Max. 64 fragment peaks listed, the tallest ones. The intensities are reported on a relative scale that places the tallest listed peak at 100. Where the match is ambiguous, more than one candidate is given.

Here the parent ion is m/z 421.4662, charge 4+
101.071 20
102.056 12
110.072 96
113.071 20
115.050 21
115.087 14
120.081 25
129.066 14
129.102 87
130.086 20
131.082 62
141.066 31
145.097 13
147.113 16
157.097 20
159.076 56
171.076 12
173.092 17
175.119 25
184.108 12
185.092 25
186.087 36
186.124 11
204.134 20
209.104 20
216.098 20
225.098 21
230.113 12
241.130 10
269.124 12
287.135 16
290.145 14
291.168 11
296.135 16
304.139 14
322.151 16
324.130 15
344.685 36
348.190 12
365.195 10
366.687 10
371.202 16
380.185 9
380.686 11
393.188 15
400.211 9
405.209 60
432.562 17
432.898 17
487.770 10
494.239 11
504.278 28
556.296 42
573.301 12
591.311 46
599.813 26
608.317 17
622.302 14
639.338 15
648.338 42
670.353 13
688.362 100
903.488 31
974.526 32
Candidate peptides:
1) TGGATPSHASKPSVGGSGK [firm]
Modifications: none
Elemental formula: C69H115N23O26
Calculated mass: 1681.8384 Da
Error: -1.6 ppm
Matched intensity: 85%
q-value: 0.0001
Protein: Fimbrin (fim, Q7RVP7)
Protein positions: 105-123
Taxon: Neurospora crassa
Neutral mass: 1681.836 Da
What each peak is: internal GA-CO = 101.071; imm H = 110.072; internal GG = 115.050; internal GA = 129.066; y1-H2O = 129.102; y1-NH3 = 130.086; a2 = 131.082; b2-H2O = 141.066; internal AT-CO = 145.097; y1 = 147.113; internal VG = 157.097; b2 = 159.076; internal AT = 173.092; internal PS = 185.092; internal GGA = 186.087; y2-H2O = 186.124; y2 = 204.134; internal HA = 209.104; b3 = 216.098; internal SH = 225.098; internal GAT = 230.113; b4-H2O = 269.124; b4 = 287.135; y3 = 291.168; internal SHA = 296.135; internal PSH-H2O = 304.139; internal PSH = 322.151; y8 2+ = 344.685; y4 = 348.190; y12 3+ = 371.202; internal PSHA = 393.188; y13 3+ = 400.211; y5 = 405.209; y14 3+ = 432.562; y14 3+ isotope = 432.898; y11 2+ = 487.770; y6 = 504.278; y12 2+ = 556.296; y7-H2O = 573.301; y7 = 591.311; y13 2+ = 599.813; internal PSHASK = 608.317; y14-H2O 2+ = 639.338; y14 2+ = 648.338; y8-H2O = 670.353; y8 = 688.362; y10 = 903.488; y11 = 974.526

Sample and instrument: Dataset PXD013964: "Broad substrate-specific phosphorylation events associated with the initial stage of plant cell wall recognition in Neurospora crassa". Species sampled: Neurospora crassa. Sample conditions: strain: FGSC 2489; genotype: wild type; medium: Vogel's salts, pre-grown on 2% sucrose; treatment: glucomannodextrins; dose: 2 mM; time: 2 minute. Enzymatic digestion was performed using trypsin. Spectrometer: Q Exactive.